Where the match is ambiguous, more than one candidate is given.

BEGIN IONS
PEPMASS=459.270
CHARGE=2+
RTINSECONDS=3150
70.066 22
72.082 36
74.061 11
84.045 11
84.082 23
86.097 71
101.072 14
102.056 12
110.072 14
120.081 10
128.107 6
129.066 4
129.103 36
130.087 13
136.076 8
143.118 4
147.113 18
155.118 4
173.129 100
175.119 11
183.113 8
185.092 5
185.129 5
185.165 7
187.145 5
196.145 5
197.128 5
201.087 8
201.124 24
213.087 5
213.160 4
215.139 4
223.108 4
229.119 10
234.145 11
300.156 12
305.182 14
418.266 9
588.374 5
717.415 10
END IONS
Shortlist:
  TVEAVLASK [80%]
  SILEGLASK [15%]
More than one sequence is compatible with the scan.
Neutral mass: 916.525 Da
Peak identities for the first candidate: [(147.113, "y1"), (234.145, "y2"), (305.182, "y3"), (418.266, "y4"), (588.374, "y6"), (717.415, "y7"), (201.124, "b2"), (129.103, "y1-18"), (130.087, "y1-17"), (183.113, "b2-18"), (74.061, "a1"), (173.129, "a2"), (185.129, "int. LA"), (185.165, "int. VL-28"), (201.087, "int. EA"), (213.160, "int. VL"), (229.119, "int. VE"), (300.156, "int. VEA"), (72.082, "immonium V"), (84.045, "immonium E-18"), (84.082, "immonium K-17"), (86.097, "immonium L/I"), (102.056, "immonium E")]

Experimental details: Digestion of the proteins employed trypsin. MS2 spectra: HCD, acquired on Q Exactive.